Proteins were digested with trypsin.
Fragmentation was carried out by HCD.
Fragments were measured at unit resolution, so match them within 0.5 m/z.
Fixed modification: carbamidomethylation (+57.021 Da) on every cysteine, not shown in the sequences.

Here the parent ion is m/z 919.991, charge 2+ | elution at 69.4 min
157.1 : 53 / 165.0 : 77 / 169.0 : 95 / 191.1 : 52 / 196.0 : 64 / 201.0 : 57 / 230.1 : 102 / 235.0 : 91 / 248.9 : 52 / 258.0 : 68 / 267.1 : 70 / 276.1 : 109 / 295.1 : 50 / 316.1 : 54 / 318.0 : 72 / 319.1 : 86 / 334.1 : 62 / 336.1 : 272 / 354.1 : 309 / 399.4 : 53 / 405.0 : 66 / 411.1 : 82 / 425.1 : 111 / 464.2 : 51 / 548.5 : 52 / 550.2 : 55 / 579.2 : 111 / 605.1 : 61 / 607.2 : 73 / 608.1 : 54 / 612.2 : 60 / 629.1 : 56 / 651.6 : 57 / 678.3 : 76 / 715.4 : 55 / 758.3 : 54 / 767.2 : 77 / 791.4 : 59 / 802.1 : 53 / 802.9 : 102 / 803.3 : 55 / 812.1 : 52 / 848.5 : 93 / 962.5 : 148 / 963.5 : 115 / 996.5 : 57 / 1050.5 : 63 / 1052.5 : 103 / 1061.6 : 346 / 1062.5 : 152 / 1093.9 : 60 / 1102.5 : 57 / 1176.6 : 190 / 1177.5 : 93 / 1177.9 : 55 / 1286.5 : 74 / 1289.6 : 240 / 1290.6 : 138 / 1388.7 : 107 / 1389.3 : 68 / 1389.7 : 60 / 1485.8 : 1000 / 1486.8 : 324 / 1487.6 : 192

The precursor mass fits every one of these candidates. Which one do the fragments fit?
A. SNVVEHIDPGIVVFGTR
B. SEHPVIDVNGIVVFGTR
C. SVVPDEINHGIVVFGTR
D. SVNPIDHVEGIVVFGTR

Pick B, SEHPVIDVNGIVVFGTR. Compare the matched b and y ions: 6 for A, 15 for B, 8 for C and 7 for D.

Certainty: 99%
Fragment assignments:
157.1	y1-H2O
258.0	y2-H2O
276.1	y2
316.1	y3-NH3
336.1	b3-H2O
354.1	b3
425.1	y8++
550.2	b5
579.2	y5
678.3	y6
791.4	y7
802.9	y15-H2O++
812.1	y15++
848.5	y8
962.5	y9
963.5	y9 13C
1061.6	y10
1062.5	y10 13C
1176.6	y11
1177.5	y11 13C
1289.6	y12
1290.6	y12 13C
1388.7	y13
1485.8	y14
1486.8	y14 13C